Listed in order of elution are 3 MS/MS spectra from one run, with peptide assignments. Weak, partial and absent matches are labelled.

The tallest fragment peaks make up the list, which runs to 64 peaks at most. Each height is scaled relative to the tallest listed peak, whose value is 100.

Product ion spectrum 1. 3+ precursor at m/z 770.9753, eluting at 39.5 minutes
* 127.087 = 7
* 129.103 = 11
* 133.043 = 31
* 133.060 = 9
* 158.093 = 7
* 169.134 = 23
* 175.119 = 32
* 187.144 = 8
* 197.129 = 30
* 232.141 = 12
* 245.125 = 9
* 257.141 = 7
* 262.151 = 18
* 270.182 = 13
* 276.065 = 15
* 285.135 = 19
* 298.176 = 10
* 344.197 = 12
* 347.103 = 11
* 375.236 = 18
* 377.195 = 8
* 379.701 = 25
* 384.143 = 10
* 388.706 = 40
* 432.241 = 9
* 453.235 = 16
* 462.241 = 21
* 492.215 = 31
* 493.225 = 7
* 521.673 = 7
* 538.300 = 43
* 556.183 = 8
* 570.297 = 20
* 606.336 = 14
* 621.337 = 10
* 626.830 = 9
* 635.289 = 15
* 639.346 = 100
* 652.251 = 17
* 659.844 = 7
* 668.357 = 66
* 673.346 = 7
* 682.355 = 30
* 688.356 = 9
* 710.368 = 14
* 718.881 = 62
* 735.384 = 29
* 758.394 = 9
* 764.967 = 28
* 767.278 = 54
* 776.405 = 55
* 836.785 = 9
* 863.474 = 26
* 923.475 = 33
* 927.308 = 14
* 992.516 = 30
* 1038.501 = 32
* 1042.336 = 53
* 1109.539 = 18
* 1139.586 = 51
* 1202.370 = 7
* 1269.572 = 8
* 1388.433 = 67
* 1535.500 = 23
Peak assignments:
175.119,y1 +R
262.151,y2 +S
375.236,y3 +L
538.300,y4 +Y
639.346,y5 +T
776.405,y6 +H
388.706,y6++
923.475,y7 +F
462.241,y7++
1038.501,y8 +D
1109.539,y9 +A
1269.572,y10 +C[Carbamidomethyl]
635.289,y10++
377.195,b2 +[Carbamidomethyl]-RY
492.215,b3 +D
652.251,b4 +C[Carbamidomethyl]
767.278,b5 +D
384.143,b5++
927.308,b6 +C[Carbamidomethyl]
1042.336,b7 +D
521.673,b7++
1202.370,b8 +C[Carbamidomethyl]
1388.433,b10 +AD
1535.500,b11 +F
836.785,b12++ +H
158.093,y1-NH3
245.125,y2-NH3
621.337,y5-H2O
758.394,y6-H2O
379.701,y6-H2O++
453.235,y7-H2O++
764.967,precursor-H2O+++
257.141,internal-FH-CO
276.065,internal-DC[Carbamidomethyl]
285.135,internal-FH
347.103,internal-DC[Carbamidomethyl]A
133.043,imm. C(cam)
Peptide matches:
#1 [Carbamidomethyl]-RYDC[Carbamidomethyl]DC[Carbamidomethyl]DC[Carbamidomethyl]ADFHTYLSR | favoured, 65%

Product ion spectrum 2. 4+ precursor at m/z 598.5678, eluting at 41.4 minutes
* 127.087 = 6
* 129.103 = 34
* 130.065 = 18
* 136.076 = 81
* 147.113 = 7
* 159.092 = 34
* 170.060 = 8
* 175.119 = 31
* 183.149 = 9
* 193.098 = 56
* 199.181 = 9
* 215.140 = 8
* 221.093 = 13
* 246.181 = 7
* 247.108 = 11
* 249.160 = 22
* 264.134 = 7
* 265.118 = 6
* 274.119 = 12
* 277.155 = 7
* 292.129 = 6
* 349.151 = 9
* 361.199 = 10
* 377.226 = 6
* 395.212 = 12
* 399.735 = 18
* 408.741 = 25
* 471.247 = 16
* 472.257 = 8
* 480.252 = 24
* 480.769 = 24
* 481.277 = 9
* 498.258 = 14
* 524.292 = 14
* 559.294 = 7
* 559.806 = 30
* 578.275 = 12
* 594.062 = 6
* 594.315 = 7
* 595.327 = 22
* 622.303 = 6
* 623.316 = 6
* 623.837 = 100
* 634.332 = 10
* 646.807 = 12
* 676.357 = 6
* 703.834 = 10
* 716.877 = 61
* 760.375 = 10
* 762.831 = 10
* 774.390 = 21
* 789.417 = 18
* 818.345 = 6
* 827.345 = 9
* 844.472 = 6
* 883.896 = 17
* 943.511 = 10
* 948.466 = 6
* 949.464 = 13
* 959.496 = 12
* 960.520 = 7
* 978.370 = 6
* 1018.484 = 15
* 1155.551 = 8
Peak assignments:
175.119,y1 +R
480.769,y8++
524.292,y9++ +S
559.806,y10++ +A
595.327,y11++ +A
623.837,y12++ +G
716.877,y13++ +W
774.390,y14++ +D
634.332,b4
844.472,b6 +PI
959.496,b7 +D
480.252,b7++
676.357,y5-NH3
943.511,y8-NH3
472.257,y8-NH3++
471.247,b7-H2O++
265.118,a2
594.062,precursor-H2O++++
136.076,imm. Y
159.092,imm. W
594.315,precursor-H2O++++ isotope
Peptide matches:
#1 EYRK[Carbamidomethyl]PIDWGAASPAVQSFRR | uncertain, 55%
#2 [Carbamidomethyl]-EYRKPIDWGAASPAVQSFRR | outside chance, 10%
The peaks do not settle the modification site.

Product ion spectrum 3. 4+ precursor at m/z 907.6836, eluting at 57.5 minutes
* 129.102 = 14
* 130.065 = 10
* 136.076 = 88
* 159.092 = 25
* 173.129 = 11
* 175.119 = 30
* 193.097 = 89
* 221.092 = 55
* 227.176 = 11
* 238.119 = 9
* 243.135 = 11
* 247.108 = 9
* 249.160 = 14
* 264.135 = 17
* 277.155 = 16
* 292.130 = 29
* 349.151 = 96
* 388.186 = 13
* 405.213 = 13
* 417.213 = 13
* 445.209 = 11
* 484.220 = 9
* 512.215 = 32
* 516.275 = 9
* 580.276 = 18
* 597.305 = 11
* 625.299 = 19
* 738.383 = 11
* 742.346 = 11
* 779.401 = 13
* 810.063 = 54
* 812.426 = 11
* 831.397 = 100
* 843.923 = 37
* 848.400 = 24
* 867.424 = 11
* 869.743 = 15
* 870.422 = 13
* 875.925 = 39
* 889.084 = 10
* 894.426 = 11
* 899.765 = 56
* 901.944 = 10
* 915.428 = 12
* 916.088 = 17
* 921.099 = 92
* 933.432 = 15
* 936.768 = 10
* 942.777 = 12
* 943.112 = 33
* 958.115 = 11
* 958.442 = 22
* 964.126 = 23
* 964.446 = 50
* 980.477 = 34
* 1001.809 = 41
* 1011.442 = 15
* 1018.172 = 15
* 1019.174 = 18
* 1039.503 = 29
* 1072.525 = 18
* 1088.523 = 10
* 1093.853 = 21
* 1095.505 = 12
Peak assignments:
175.119,y1 +R
516.275,y8++
875.925,y14++
933.432,y15++ +N[Deamidated]
831.397,y19+++
869.743,y20+++ +D
921.099,y22+++ +PG
1001.809,y24+++ +LE
1039.503,y25+++ +L
1093.853,y26+++ +Y
221.092,b2 +GY
349.151,b3 +Q
512.215,b4 +Y
625.299,b5 +L
738.383,b6 +L
867.424,b7 +E
843.923,y14-CH4SO++
193.097,a2
484.220,a4
597.305,a5
227.176,internal-LL
243.135,internal-LE
249.160,internal-YL-CO
264.135,internal-YQ-CO
277.155,internal-YL
292.130,internal-YQ
405.213,internal-QYL
445.209,internal-AFQ[Deamidated]P
136.076,imm. Y
159.092,imm. W
Peptide matches:
#1 GYQYLLEPGDFRHWN[Deamidated]EWGAFQ[Deamidated]PQM[Oxidation]QSLRR | uncertain, 60%
#2 GYQYLLEPGDFRHWN[Deamidated]EWGAFQ[Deamidated]P[Oxidation]QMQSLRR | outside chance, 10%
#3 GYQYLLEPGDFRHWN[Deamidated]EWGAFQPQ[Deamidated]M[Oxidation]QSLRR | outside chance, 5%
#4 GYQYLLEPGDFRHWN[Deamidated]EWGAFQPQM[Oxidation]Q[Deamidated]SLRR | outside chance, 5%
The peaks do not settle the modification site.

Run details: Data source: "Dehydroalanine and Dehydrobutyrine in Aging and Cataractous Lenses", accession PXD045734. The specimen is from Homo sapiens. Recorded for this sample: material: lens fiber cells; extract: urea-insoluble fraction; lens region: outer nucleus. Proteins were proteolysed with trypsin. Recorded with HCD fragmentation (instrument: Q Exactive).